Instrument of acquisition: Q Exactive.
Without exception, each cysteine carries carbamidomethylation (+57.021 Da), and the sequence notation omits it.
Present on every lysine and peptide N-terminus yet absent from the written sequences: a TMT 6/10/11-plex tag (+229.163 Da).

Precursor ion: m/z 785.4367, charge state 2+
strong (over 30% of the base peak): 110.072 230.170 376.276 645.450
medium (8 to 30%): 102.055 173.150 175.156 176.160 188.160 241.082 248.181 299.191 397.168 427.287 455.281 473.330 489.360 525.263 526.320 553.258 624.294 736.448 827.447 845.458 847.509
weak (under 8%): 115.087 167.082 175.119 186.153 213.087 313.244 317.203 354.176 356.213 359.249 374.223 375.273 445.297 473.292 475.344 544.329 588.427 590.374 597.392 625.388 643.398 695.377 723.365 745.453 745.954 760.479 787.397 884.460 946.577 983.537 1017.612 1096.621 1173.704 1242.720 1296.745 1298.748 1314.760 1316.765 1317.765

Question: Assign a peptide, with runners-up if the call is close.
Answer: S[Phospho]GVAVSDGVIK
Estimated confidence: 99%

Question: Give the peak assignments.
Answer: tag ion = 230.170, y1 = 376.276, y4 = 645.450, y2 = 489.360, b1 = 397.168, y6 = 847.509, a3 = 525.263, b3 = 553.258, b4-H3PO4 = 526.320, b7-H3PO4 = 827.447, parent-H3PO4 2+ = 736.448, b3-H3PO4 = 455.281, b4 = 624.294, y8 = 1017.612, b2-H3PO4 = 356.213, b5-H3PO4 = 625.388, b9-H3PO4 = 983.537, y7 = 946.577, y5 = 760.479, y10 = 1173.704, b10-H3PO4 = 1096.621, y1-NH3 = 359.249, y3 = 588.427, b5 = 723.365, b8-H3PO4 = 884.460, a5 = 695.377

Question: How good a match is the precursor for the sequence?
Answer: The deviation from the calculated m/z of 785.4363 is +0.5 ppm.

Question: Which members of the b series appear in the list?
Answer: b1, b3, b4 and b5.